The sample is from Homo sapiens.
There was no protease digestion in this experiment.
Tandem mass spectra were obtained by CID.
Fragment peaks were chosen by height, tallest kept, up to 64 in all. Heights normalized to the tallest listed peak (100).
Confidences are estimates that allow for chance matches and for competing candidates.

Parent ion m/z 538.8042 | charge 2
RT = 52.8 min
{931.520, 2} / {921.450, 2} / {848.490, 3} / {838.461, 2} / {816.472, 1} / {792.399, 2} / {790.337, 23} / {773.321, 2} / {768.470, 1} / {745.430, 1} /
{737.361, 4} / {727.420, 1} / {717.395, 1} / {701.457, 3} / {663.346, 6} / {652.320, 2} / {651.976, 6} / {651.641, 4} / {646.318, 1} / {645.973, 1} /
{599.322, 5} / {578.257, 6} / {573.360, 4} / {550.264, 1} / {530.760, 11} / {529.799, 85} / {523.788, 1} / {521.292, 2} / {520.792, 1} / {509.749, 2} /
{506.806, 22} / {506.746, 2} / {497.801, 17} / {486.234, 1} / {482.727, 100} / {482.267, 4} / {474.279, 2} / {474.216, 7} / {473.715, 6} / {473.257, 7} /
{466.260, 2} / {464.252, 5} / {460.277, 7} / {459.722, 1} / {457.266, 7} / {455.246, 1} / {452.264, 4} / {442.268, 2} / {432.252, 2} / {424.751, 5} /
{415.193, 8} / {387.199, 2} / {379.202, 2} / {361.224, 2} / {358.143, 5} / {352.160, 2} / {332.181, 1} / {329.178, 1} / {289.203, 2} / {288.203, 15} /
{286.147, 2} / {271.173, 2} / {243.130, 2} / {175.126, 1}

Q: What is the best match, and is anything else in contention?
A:
* EVM[Oxidation]KIKAEI 0.99

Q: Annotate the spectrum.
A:
- y3, 332.181
- y4, 460.277
- y5, 573.360
- y6, 701.457
- y7, 848.490
- y7^2, 424.751
- y8^2, 474.279
- b6, 745.430
- b7, 816.472
- b8^2, 473.257
- y2-H2O, 243.130
- y4-H2O, 442.268
- b3-H2O, 358.143
- b4-H2O, 486.234
- b5-H2O, 599.322
- b6-H2O, 727.420
- b8-H2O^2, 464.252
- parent-CH4SO^2, 506.806
- parent-H2O^2, 529.799